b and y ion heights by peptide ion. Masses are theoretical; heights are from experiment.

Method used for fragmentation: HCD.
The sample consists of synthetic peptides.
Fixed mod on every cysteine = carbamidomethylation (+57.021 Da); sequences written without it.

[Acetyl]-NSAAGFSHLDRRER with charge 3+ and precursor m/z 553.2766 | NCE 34
175.119, int 55 [y1]
244.093, int 36 [b2]
304.162, int 5 [y2]
308.686, int 18 [y4++]
315.130, int 20 [b3]
386.167, int 5 [b4]
422.741, int 3 [y6++]
460.263, int 5 [y3]
491.270, int 5 [y7++]
534.786, int 12 [y8++]
608.321, int 12 [y9++]
616.364, int 16 [y4]
636.831, int 76 [y10++]
672.350, int 100 [y11++]
707.869, int 34 [y12++]
751.385, int 32 [y13++]

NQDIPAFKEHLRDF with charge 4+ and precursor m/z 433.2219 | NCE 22
166.086, int 10 [y1]
243.109, int 7 [b2]
358.136, int 4 [b3]
388.205, int 4 [y9+++]
420.556, int 100 [y10+++]
437.214, int 2 [y3]
458.251, int 20 [y11+++]
471.220, int 4 [b4]
472.751, int 4 [y7++]
496.593, int 10 [y12+++]
539.279, int 4 [y13+++]
546.285, int 15 [y8++]
550.298, int 2 [y4]
581.804, int 12 [y9++]
630.330, int 49 [y10++]
687.357, int 2 [y5]
816.400, int 1 [y6]

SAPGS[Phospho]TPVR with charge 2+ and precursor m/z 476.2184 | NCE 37
159.076, int 29 [b2]
175.119, int 70 [y1]
274.187, int 4 [y2]
371.240, int 67 [y3]
397.184, int 100 [y7++]
472.288, int 37 [y4]
639.286, int 5 [y5]
793.360, int 6 [y7]